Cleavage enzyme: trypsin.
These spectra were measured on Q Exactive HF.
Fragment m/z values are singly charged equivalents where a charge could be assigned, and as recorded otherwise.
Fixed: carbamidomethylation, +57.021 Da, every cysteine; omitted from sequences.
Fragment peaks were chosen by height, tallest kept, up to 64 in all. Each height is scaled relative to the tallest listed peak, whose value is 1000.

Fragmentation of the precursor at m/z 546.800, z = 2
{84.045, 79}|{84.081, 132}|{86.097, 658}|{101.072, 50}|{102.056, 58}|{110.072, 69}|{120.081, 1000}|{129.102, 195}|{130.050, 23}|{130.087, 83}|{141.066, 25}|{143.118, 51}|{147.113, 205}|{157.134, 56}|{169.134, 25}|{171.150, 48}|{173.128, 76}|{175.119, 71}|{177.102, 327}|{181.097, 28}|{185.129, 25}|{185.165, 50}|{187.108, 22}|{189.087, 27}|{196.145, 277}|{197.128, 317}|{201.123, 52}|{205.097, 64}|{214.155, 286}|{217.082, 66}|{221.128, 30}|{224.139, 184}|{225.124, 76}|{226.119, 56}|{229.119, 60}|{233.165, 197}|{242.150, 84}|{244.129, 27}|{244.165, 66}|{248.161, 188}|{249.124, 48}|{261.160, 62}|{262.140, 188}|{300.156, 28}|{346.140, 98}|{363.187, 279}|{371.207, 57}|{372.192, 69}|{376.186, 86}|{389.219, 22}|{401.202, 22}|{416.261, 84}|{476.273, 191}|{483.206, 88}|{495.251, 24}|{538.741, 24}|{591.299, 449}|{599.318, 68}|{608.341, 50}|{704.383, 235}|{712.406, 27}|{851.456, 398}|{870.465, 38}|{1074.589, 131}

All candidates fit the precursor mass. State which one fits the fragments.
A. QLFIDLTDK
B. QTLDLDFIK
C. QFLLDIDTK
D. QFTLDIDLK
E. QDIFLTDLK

Option A.

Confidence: 99%
Peak assignments:
120.081 imm F
86.097 imm L/I
591.299 y5
851.456 y7
214.155 a2
363.187 y3
704.383 y6
147.113 y1
233.165 internal-LF-CO
129.102 y1-H2O
476.273 y4
262.140 y2
224.139 b2-H2O
84.081 imm K-NH3
376.186 internal-FID
242.150 b2
130.087 y1-NH3
84.045 imm Q-NH3
225.124 b2-NH3
372.192 b3-NH3
599.318 b5-H2O
217.082 internal-TD
261.160 internal-LF
229.119 internal-ID
371.207 b3-H2O
201.123 internal-ID-CO
101.072 a1
189.087 internal-TD-CO
712.406 b6-H2O
244.129 y2-H2O
389.219 b3